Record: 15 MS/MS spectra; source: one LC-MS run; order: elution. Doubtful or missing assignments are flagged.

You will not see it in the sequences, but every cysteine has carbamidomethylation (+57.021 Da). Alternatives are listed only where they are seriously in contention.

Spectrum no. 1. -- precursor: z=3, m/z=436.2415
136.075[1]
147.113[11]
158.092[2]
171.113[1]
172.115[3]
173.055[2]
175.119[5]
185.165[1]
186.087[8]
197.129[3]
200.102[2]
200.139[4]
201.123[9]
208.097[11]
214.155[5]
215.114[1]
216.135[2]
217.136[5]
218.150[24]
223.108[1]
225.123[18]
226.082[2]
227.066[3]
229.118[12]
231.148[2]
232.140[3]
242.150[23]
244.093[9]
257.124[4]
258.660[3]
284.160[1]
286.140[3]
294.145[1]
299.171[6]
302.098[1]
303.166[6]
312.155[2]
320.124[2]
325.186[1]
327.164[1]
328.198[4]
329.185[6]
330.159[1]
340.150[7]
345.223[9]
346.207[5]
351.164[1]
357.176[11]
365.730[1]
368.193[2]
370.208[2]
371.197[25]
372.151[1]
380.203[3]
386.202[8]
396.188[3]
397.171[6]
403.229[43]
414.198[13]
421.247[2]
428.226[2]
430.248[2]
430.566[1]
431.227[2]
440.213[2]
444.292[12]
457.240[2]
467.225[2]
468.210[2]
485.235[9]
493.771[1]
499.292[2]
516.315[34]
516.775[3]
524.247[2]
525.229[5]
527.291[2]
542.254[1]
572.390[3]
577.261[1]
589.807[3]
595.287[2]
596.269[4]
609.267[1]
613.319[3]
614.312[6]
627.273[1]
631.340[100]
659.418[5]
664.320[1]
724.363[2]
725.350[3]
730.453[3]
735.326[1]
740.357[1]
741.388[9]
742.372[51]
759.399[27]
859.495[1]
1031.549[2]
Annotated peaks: 175.12 is y1 +R; 232.14 is y2 +G; 345.22 is y3 +I; 444.29 is y4 +V; 572.39 is y5 +K; 659.42 is y6 +S; 730.45 is y7 +A; 365.73 is y7(2+); 859.50 is y8 +E; 430.25 is y8(2+); 1031.55 is y10 +GD; 589.81 is y11(2+) +F; 577.26 is b5; 735.33 is b7 +AS; 158.09 is y1-17; 215.11 is y2-17; 328.20 is y3-17; 421.25 is y8-18(2+); 430.57 is prec-17(3+)
Assignment: KFGDEASKVIGR
Estimated probability: 90%
Mods: none; Calculated monoisotopic mass: 1305.7041 Da; Precursor mass error: -1.1 ppm; Bonds covered: 10 of 11; From protein: DNA-directed RNA polymerase subunit alpha (rpoA, Q1LI63); Neutral mass: 1305.703 Da

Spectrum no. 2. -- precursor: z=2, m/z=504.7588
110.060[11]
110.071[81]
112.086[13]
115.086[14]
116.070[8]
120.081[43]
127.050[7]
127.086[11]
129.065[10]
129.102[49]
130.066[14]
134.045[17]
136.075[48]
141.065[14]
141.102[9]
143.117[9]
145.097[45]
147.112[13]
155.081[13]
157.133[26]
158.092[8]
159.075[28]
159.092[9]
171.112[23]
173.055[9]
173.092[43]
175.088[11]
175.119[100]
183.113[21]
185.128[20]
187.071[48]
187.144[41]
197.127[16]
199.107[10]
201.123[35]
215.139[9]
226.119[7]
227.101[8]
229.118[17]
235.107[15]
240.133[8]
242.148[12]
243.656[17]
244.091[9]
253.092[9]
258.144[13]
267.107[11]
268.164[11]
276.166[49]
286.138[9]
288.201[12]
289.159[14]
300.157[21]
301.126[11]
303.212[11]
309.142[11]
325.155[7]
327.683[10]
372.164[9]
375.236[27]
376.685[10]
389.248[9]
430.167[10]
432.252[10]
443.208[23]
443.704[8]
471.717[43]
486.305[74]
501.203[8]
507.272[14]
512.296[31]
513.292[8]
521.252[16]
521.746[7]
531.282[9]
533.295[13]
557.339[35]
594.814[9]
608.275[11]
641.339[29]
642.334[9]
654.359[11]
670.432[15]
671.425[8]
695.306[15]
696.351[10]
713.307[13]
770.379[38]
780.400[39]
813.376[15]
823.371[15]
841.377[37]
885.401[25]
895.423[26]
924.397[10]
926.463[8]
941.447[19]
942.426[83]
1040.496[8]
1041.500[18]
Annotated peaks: 175.12 is y1 +R; 375.24 is y3 +TV; 432.25 is y4 +G; 780.40 is y8; 895.42 is y9 +D; 229.12 is b2 +LD; 286.14 is b3 +G; 158.09 is y1-17; 325.16 is b4-18; 201.12 is a2; 258.14 is a3; 112.09 is imm. R-17; 120.08 is imm. F
Assignment: LDGGSFGTVR
Estimated probability: 99%
Mods: none; Calculated monoisotopic mass: 1007.5036 Da; Precursor mass error: -0.6 ppm; Bonds covered: 6 of 9; From protein: TonB-dependent receptor (Rmet_4565, Q1LEJ9); Neutral mass: 1007.503 Da
Probable second peptide in the scan: EGRPEGSQLAPTLR/3 at m/z 504.27, with 187.07 is b2; 288.20 is y2; 389.25 is y3; 486.31 is y4; 557.34 is y5; 841.38 is b8

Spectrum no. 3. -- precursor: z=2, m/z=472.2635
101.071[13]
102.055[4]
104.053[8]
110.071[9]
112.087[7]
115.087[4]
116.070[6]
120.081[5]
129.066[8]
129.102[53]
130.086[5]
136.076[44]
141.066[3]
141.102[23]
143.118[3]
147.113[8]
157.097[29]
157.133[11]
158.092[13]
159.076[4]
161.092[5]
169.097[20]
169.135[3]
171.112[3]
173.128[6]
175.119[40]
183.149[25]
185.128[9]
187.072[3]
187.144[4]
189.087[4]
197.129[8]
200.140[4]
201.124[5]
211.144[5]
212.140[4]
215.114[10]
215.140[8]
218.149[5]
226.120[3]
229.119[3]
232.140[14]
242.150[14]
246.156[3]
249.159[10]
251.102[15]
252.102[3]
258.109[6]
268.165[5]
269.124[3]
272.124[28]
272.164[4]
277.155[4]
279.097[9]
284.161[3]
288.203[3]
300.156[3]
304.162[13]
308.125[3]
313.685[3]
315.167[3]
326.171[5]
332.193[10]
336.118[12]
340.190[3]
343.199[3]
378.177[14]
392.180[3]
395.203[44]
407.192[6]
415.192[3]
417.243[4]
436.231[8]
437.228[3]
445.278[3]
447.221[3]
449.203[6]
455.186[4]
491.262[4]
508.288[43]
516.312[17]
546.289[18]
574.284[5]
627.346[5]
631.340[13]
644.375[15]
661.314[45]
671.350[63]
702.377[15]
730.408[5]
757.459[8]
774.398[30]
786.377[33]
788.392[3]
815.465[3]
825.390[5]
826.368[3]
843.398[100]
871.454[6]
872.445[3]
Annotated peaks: 175.12 is y1 +R; 304.16 is y2 +E; 631.34 is y5 +VVE; 702.38 is y6 +A; 815.47 is y7 +L; 242.15 is b2 +QL; 158.09 is y1-17; 415.19 is y3-18; 101.07 is a1; 102.06 is imm. E; 112.09 is imm. R-17
Assignment: QLAVVEER
Estimated probability: 90%
Mods: none; Calculated monoisotopic mass: 942.5134 Da; Precursor mass error: -1.1 ppm; Bonds covered: 5 of 7; From protein: Sensor protein (narX, Q1LLL1); Neutral mass: 942.512 Da
Probable second peptide in the scan: VGDYLYGR/2 at m/z 471.74, with 157.10 is b2; 232.14 is y2; 272.12 is b3; 395.20 is y3; 508.29 is y4; 671.35 is y5; 786.38 is y6; 843.40 is y7

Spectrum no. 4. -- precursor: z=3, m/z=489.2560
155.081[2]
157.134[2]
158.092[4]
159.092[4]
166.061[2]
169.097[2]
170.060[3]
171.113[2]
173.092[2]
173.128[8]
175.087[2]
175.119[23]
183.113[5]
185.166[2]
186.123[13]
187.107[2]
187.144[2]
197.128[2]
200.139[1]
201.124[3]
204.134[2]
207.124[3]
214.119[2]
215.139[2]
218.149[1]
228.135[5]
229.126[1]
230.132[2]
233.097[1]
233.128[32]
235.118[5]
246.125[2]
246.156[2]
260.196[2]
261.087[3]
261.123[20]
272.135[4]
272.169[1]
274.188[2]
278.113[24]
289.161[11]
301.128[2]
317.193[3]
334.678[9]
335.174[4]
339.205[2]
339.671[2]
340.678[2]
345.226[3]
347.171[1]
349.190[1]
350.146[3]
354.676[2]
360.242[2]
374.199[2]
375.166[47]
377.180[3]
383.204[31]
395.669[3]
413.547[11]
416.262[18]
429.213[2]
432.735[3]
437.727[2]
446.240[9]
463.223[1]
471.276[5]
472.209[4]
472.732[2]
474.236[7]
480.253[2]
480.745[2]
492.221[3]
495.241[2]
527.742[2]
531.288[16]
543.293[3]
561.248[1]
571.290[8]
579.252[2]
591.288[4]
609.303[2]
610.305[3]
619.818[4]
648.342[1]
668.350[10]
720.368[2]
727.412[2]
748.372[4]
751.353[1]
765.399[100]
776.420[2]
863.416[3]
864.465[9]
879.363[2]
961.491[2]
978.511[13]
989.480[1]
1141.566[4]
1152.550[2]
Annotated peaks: 175.12 is y1 +R; 274.19 is y2 +V; 345.23 is y3 +A; 416.26 is y4 +A; 531.29 is y5 +D; 668.35 is y6 +H; 334.68 is y6(2+); 765.40 is y7 +P; 383.20 is y7(2+); 864.47 is y8 +V; 432.74 is y8(2+); 978.51 is y9 +N; 1141.57 is y10 +Y; 571.29 is y10(2+); 619.82 is y11(2+) +P; 413.55 is y11(3+); 228.14 is b3 +AGV; 158.09 is y1-17; 748.37 is y7-17; 374.20 is y7-18(2+); 961.49 is y9-17; 200.14 is a3; 171.11 is internal-AV; 186.12 is internal-NV-28; 197.13 is internal-VP; 207.12 is internal-PH-28; 214.12 is internal-NV; 233.13 is internal-PY-28; 235.12 is internal-PH; 261.12 is internal-PY; 278.11 is internal-YN; 350.15 is internal-PHD; 375.17 is internal-PYN; 377.18 is internal-YNV; 474.24 is internal-VPYN; 492.22 is internal-PHDAA; 591.29 is internal-PHDAAV
Assignment: AGVPYNVPHDAAVR
Estimated probability: 99%
Mods: none; Calculated monoisotopic mass: 1464.7474 Da; Precursor mass error: -0.8 ppm; Bonds covered: 11 of 13; From protein: Xaa-Pro aminopeptidase (pepP, Q1LRA8); Neutral mass: 1464.746 Da

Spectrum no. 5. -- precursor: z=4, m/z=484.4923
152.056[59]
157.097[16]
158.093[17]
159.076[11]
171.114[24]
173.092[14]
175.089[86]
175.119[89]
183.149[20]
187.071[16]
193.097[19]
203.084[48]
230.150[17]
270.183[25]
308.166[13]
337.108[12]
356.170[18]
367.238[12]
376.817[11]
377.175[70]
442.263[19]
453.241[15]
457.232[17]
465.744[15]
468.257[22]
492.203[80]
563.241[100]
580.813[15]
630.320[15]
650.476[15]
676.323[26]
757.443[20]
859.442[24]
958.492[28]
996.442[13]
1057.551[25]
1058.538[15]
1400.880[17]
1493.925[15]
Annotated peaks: 175.12 is y1 +R; 377.18 is y3 +SD; 492.20 is y4 +D; 563.24 is y5 +A; 676.32 is y6 +L; 203.08 is b2 +AM; 630.32 is b6; 158.09 is y1-17; 175.09 is a2; 159.08 is internal-AD-28; 171.11 is internal-AV; 173.09 is internal-TA; 187.07 is internal-AD
Assignment: AMADKLDKDTAVLADSDR
Estimated probability: 90%
Mods: none; Calculated monoisotopic mass: 1933.9415 Da; Precursor mass error: -0.7 ppm; Bonds covered: 7 of 17; From protein: Periplasmic chaperone (hlpA, Q1LNE9); Neutral mass: 1933.940 Da

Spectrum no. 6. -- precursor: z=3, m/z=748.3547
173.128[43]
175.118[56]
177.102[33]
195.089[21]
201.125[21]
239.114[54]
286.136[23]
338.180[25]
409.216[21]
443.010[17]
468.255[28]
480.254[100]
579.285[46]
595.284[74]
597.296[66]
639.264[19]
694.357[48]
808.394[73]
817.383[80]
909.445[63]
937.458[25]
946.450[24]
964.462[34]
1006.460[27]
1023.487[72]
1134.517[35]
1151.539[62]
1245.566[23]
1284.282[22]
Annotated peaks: 175.12 is y1 +R; 338.18 is y2 +Y; 409.22 is y3 +A; 480.25 is y4 +A; 595.28 is y5 +D; 694.36 is y6 +V; 808.39 is y7 +N; 909.45 is y8 +T; 1023.49 is y9 +N; 1151.54 is y10 +Q; 239.11 is b2 +HT; 597.30 is b6; 817.38 is b8 +YG; 964.46 is b9 +F; 1006.46 is y9-17; 1134.52 is y10-17; 579.29 is b6-18; 946.45 is b9-18
Assignment: HTSGLTYGFQQNTNVDAAYR
Estimated probability: 99%
Mods: none; Calculated monoisotopic mass: 2242.0403 Da; Precursor mass error: +0.9 ppm; Bonds covered: 14 of 19; From protein: Beta-lactamase family protein (Rmet_5786, Q1LB31); Neutral mass: 2242.042 Da

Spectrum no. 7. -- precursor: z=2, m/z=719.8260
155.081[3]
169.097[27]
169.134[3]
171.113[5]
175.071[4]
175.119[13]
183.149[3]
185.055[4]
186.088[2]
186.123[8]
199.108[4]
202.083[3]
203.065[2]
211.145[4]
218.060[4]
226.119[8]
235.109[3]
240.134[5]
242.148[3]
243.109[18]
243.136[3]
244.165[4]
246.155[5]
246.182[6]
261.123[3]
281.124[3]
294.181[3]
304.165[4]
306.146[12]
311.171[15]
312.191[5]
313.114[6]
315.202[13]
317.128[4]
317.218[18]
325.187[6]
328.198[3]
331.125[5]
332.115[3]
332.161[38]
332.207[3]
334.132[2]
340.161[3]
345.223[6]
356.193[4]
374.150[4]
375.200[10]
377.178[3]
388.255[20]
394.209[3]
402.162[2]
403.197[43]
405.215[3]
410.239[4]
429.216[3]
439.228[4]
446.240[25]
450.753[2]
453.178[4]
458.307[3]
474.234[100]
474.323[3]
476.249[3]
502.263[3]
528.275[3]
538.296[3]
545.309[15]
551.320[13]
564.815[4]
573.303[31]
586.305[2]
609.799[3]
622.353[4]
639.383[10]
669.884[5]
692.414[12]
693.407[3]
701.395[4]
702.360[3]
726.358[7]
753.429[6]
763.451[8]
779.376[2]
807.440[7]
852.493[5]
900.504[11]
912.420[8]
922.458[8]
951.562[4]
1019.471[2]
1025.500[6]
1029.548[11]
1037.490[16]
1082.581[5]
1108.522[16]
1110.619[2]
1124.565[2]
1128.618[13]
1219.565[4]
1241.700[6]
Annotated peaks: 175.12 is y1 +R; 246.16 is y2 +A; 345.22 is y3 +V; 458.31 is y4 +I; 692.41 is y6 +FS; 807.44 is y7 +D; 922.46 is y8 +D; 1037.49 is y9 +D; 1108.52 is y10 +A; 203.07 is b2 +DS; 331.13 is b3 +Q; 402.16 is b4 +A; 328.20 is y3-17; 1019.47 is y9-18; 1219.57 is y11-17; 609.80 is y11-18(2+); 185.06 is b2-18; 313.11 is b3-18; 175.07 is a2
Assignment: DSQADDDFSIVAR
Estimated probability: 99%
Mods: none; Calculated monoisotopic mass: 1437.6372 Da; Precursor mass error: +0.2 ppm; Bonds covered: 10 of 12; From protein: phosphoenolpyruvate mutase (pepM, Q1LMD9); Neutral mass: 1437.637 Da
Probable second peptide in the scan: GGQIMVVNPQVPAK/2 at m/z 719.40, with 243.11 is b3; 315.20 is y3; 356.19 is b4; 639.38 is y6; 852.49 is y8; 951.56 is y9

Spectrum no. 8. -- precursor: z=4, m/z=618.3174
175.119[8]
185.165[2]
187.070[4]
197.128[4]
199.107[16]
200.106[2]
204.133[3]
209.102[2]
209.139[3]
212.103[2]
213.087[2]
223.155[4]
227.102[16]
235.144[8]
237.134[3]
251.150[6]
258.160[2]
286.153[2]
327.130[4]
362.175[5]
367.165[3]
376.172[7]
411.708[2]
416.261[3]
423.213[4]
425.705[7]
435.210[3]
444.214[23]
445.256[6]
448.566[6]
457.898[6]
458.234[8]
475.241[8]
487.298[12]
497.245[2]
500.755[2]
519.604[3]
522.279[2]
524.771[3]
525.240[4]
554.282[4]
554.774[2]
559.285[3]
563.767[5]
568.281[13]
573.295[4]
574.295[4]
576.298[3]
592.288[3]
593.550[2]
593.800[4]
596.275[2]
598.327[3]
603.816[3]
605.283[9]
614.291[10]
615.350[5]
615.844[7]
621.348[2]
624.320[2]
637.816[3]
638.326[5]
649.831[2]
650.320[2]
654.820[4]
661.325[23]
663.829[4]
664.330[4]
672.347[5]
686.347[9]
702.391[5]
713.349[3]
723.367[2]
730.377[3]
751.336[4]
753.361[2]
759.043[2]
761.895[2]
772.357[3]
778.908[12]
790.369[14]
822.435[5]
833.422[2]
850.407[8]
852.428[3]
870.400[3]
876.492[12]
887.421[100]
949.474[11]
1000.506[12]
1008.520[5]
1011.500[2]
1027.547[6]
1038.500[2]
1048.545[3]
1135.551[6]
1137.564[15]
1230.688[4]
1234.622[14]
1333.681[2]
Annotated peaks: 175.12 is y1 +R; 445.26 is y4 +AQA; 574.30 is y5 +E; 661.33 is y6 +S; 790.37 is y7 +E; 887.42 is y8 +P; 444.21 is y8(2+); 1000.51 is y9 +L; 500.76 is y9(2+); 1137.56 is y10 +H; 593.55 is y21(4+); 197.13 is b2 +VP; 713.35 is b7; 850.41 is b8 +H; 425.71 is b8(2+); 949.47 is b9 +V; 475.24 is b9(2+); 1048.55 is b10 +V; 524.77 is b10(2+); 1234.62 is b11 +W; 1333.68 is b12 +V; 772.36 is y7-18; 870.40 is y8-17; 435.21 is y8-18(2+); 187.07 is internal-EG; 199.11 is internal-PE-28; 209.14 is internal-HV-28; 223.16 is internal-HL-28; 227.10 is internal-PE; 237.13 is internal-HV; 251.15 is internal-HL; 258.16 is internal-VW-28; 286.15 is internal-VW; 423.21 is internal-WVH; 522.28 is internal-HVVW; 593.80 is y21(4+) iso1
Assignment: VPEGTQTHVVWVHLPESEAQAR
Estimated probability: 99%
Mods: none; Calculated monoisotopic mass: 2469.2401 Da; Precursor mass error: +0.2 ppm; Bonds covered: 15 of 21; From protein: ATP-ase (Rmet_2638, Q1LK11); Neutral mass: 2469.240 Da
Probable second peptide in the scan: YVDGRPHSVDTVVLSTQHAPDISQAQIR/5 at m/z 618.72, with 416.26 is y3; 487.30 is y4; 702.39 is y6; 1011.50 is b9; 1027.55 is y9

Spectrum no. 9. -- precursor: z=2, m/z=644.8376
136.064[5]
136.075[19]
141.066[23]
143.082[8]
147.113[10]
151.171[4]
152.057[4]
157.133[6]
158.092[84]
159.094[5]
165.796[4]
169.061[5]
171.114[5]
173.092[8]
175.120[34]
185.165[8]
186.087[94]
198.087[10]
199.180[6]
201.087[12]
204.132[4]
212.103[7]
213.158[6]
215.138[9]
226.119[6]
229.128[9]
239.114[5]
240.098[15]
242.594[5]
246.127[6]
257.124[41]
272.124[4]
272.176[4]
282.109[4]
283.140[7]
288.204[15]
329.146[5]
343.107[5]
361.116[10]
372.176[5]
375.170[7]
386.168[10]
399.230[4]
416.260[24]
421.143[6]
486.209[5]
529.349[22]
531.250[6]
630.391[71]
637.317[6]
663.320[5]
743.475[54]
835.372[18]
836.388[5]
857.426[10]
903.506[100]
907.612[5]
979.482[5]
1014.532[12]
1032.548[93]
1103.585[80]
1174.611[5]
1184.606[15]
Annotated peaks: 175.12 is y1 +R; 288.20 is y2 +L; 416.26 is y3 +Q; 529.35 is y4 +L; 630.39 is y5 +T; 743.48 is y6 +L; 903.51 is y7 +C; 1032.55 is y8 +E; 1103.59 is y9 +A; 1174.61 is y10 +A; 186.09 is b2 +NA; 257.12 is b3 +A; 386.17 is b4 +E; 399.23 is y3-17; 1014.53 is y8-18; 169.06 is b2-17; 239.11 is b3-18; 240.10 is b3-17; 158.09 is a2; 229.13 is a3; 143.08 is internal-AA; 173.09 is internal-AE-28; 201.09 is internal-AE; 215.14 is internal-LT; 272.12 is internal-AAE; 343.11 is internal-AEC-18; 361.12 is internal-AEC; 375.17 is internal-CLT; 159.09 is a2 iso1
Assignment: NAAECLTLQLR
Estimated probability: 99%
Mods: only the fixed ones; Calculated monoisotopic mass: 1287.6605 Da; Precursor mass error: +0.1 ppm; Bonds covered: 10 of 10; From protein: RNA polymerase sigma-54 factor (rpoN, Q1LRN7); Neutral mass: 1287.661 Da

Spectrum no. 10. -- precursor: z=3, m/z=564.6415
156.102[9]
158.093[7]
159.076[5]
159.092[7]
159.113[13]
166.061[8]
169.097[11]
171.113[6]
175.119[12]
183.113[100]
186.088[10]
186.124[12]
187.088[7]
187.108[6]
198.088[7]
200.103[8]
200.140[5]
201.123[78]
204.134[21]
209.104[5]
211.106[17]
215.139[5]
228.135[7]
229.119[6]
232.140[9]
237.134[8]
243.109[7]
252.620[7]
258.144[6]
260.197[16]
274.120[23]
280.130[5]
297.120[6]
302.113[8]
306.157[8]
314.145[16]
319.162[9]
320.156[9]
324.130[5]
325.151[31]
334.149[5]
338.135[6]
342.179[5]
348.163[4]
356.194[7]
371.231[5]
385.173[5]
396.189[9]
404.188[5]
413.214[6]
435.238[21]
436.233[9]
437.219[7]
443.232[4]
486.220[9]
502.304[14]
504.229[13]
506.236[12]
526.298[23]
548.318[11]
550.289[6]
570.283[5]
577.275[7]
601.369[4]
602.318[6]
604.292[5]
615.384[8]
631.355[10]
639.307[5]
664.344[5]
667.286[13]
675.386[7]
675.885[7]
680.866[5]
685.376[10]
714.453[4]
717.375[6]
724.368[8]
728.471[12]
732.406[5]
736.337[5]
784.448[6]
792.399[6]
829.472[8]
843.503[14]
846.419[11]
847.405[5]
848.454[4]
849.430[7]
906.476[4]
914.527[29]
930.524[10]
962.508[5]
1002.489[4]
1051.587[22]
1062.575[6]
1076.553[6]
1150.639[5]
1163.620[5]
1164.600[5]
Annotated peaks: 260.20 is y2 +LK; 502.30 is y4 +NQ; 615.38 is y5 +L; 728.47 is y6 +L; 843.50 is y7 +D; 914.53 is y8 +A; 1051.59 is y9 +H; 526.30 is y9(2+); 1150.64 is y10 +V; 675.39 is y12(2+) +AQ; 732.41 is y13(2+) +N; 229.12 is b2 +EV; 849.43 is b8; 371.23 is y3-17; 631.36 is y11-17(2+); 211.11 is b2-18; 325.15 is b3-18; 396.19 is b4-18; 201.12 is a2; 324.13 is internal-HAD; 356.19 is internal-LNQ; 413.21 is internal-VNAQ; 436.23 is internal-AQVH; 437.22 is internal-HADL; 675.89 is y12(2+) iso1
Assignment: EVNAQVHADLLNQLK
Estimated probability: 99%
Mods: none; Calculated monoisotopic mass: 1690.9002 Da; Precursor mass error: +1.4 ppm; Bonds covered: 10 of 14; From protein: ATP synthase subunit b (atpF, Q1LHK6); Neutral mass: 1690.903 Da

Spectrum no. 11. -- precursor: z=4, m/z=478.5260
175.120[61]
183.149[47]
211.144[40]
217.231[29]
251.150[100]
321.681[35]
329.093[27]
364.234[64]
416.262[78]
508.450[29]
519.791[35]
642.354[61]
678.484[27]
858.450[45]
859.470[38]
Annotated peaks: 175.12 is y1 +R; 416.26 is y4 +AGL; 642.35 is y6 +PE; 321.68 is y6(2+); 251.15 is b2 +LH; 364.23 is b3 +L; 183.15 is internal-LP-28; 211.14 is internal-LP
Assignment: LHLPLTHVGSITPEAGLR
Estimated probability: 90%
Mods: none; Calculated monoisotopic mass: 1910.0738 Da; Precursor mass error: +0.6 ppm; Bonds covered: 5 of 17; From protein: Thiamine-monophosphate kinase (thiL, Q1LIV7); Neutral mass: 1910.075 Da

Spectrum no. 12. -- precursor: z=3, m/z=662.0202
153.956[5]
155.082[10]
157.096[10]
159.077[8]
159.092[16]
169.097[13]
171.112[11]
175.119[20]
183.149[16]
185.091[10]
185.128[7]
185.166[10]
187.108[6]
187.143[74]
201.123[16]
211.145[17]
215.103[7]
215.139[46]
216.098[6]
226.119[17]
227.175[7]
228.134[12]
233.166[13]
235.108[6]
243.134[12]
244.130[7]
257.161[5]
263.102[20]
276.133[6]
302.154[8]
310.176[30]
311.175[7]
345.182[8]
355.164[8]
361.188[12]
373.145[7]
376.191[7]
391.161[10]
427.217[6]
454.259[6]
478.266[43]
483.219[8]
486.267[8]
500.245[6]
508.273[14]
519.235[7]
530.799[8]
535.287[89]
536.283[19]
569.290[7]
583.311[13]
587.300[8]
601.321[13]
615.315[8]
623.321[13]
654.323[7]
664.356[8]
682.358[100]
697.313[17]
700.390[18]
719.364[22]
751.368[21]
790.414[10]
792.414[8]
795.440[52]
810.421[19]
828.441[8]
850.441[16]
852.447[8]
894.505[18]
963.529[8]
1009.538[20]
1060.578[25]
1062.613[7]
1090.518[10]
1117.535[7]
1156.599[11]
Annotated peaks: 310.18 is y2 +YK; 478.27 is y4 +PA; 535.29 is y5 +G; 682.36 is y6 +F; 795.44 is y7 +L; 894.51 is y8 +V; 1009.54 is y9 +D; 1156.60 is y10 +F; 215.14 is b2 +TL; 601.32 is b6; 700.39 is b7 +V; 828.44 is b8 +Q; 583.31 is b6-18; 810.42 is b8-18; 187.14 is a2; 155.08 is internal-GP; 157.10 is internal-GV; 169.10 is internal-PA; 187.11 is internal-DV-28; 215.10 is internal-DV; 226.12 is internal-GPA; 227.18 is internal-LL; 228.13 is internal-VQ; 235.11 is internal-AY; 243.13 is internal-LE; 244.13 is internal-SGV; 263.10 is internal-FD; 276.13 is internal-QF; 391.16 is internal-QFD
Assignment: TLLESGVQFDVLFGPAYK
Estimated probability: 99%
Mods: none; Calculated monoisotopic mass: 1983.0353 Da; Precursor mass error: +1.7 ppm; Bonds covered: 11 of 17; From protein: Orotate phosphoribosyltransferase (pyrE, Q1LS40); Neutral mass: 1983.039 Da

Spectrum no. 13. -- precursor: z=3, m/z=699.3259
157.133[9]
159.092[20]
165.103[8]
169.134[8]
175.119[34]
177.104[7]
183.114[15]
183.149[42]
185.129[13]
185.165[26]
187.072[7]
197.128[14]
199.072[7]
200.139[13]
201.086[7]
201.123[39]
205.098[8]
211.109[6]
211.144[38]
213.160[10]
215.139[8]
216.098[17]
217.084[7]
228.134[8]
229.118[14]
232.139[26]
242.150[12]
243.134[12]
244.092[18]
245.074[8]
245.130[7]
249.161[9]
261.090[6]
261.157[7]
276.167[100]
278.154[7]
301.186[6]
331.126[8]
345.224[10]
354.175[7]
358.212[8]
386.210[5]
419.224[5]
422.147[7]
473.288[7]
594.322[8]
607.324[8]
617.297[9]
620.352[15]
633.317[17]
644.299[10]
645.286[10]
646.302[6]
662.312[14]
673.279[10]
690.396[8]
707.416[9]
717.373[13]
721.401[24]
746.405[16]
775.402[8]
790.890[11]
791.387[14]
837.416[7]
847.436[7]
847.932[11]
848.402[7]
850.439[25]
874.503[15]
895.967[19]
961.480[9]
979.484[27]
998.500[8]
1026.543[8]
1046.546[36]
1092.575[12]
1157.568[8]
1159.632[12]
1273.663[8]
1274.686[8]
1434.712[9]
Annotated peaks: 175.12 is y1 +R; 232.14 is y2 +G; 345.22 is y3 +I; 473.29 is y4 +Q; 620.35 is y5 +F; 721.40 is y6 +T; 850.44 is y7 +E; 979.48 is y8 +E; 1092.58 is y9 +L; 244.09 is b2 +NE; 331.13 is b3 +S; 673.28 is b6 +DQV; 961.48 is y8-18; 216.10 is a2; 645.29 is a6
Assignment: NESDQVMEALEETFQIGR
Estimated probability: 99%
Mods: none; Calculated monoisotopic mass: 2094.9528 Da; Precursor mass error: +1.5 ppm; Bonds covered: 12 of 17; From protein: N-acyl-D-amino-acid deacylase (Rmet_5093, Q1LD24); Neutral mass: 2094.956 Da
Probable second peptide in the scan: INTGFELQVPLFCNIGDKIEIDTR/4 at m/z 698.86, with 228.13 is b2; 276.17 is y2; 633.32 is y5; 662.31 is b6; 746.41 is y6; 775.40 is b7; 874.50 is y7; 1046.55 is y9; 1159.63 is y10

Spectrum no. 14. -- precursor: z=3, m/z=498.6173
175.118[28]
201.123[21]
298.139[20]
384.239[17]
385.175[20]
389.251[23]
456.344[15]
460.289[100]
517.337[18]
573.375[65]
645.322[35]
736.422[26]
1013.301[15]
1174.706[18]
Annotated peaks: 175.12 is y1 +R; 389.25 is y3 +TL; 460.29 is y4 +A; 573.38 is y5 +L; 736.42 is y6 +Y; 385.18 is b4; 645.32 is b6 +LF; 298.14 is internal-PEA
Assignment: SPEALFLYLATLR
Estimated probability: 99%
Mods: none; Calculated monoisotopic mass: 1492.8290 Da; Precursor mass error: +0.7 ppm; Bonds covered: 7 of 12; From protein: Acyl-CoA synthetase (AMP-forming)/AMP-acid ligase II (matB, Q1LJK9); Neutral mass: 1492.830 Da

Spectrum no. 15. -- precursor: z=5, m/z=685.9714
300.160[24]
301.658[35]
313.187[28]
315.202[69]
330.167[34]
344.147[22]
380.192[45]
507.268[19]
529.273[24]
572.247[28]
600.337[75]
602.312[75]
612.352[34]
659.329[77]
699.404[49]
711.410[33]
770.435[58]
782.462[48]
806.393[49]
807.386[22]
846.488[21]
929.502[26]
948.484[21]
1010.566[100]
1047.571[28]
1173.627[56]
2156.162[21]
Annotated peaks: 602.31 is y5; 301.66 is y5(2+); 659.33 is y6 +G; 330.17 is y6(2+); 806.39 is y7 +F; 948.48 is y9 +AA; 313.19 is b4; 1173.63 is b12-18; 380.19 is internal-HEI
Assignment: GAALIDTDLIAHEITAPGGPAIAPLVAAFGPGCLR
Estimated probability: 60%
Neutral mass: 3424.821 Da

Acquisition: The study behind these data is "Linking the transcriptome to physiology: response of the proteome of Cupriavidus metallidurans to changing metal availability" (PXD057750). organism=Cupriavidus metallidurans CH34. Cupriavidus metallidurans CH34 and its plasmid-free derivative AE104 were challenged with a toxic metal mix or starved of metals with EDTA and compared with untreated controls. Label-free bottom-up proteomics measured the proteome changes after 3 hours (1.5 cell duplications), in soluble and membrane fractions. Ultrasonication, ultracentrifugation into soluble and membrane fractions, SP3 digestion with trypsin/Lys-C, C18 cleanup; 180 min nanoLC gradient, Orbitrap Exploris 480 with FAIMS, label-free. Protein digestion was performed with trypsin. Instrument = Orbitrap Exploris 480; fragmentation = HCD.